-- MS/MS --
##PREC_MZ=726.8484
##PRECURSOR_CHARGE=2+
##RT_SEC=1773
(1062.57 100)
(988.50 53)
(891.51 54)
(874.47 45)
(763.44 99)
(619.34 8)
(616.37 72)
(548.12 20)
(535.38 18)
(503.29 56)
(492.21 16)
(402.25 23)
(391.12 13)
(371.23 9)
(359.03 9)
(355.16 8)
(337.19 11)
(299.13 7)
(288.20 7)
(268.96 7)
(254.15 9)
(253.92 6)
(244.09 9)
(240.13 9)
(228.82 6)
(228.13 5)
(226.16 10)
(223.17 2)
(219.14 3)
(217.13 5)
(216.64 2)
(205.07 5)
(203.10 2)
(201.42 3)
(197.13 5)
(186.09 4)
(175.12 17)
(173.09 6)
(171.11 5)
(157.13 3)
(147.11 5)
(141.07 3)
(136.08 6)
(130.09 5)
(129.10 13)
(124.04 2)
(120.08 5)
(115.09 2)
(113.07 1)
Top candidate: GEGM(+15.99)GNQFLTNIR
Confidence: near certain
Close rivals: none
Calculated monoisotopic mass: 1451.6827 Da
Error: -0.3 ppm
Intensity explained: 58%
Bonds covered: 8 of 12
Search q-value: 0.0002
Protein match: Obg-like ATPase 1 (CHLRE_13g562150v5, A0A2K3CYZ7)
Protein's organism: Chlamydomonas reinhardtii
Peak identities: 120.08 immonium F, 175.12 y1, 205.07 internal GM(+15.99), 228.13 internal NI, 244.09 b3, 288.20 y2, 391.12 b4, 402.25 y3, 503.29 y4, 616.37 y5, 763.44 y6, 874.47 y7-NH3, 1062.57 y9

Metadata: The sample analysed here came from Chlamydomonas reinhardtii. The sample: material: cells, membrane-enriched pellet; treatment: UV-B; time: 16 h; medium: High Salt Medium. Digestion was done with trypsin. Mass spectrometer used: Q Exactive HF.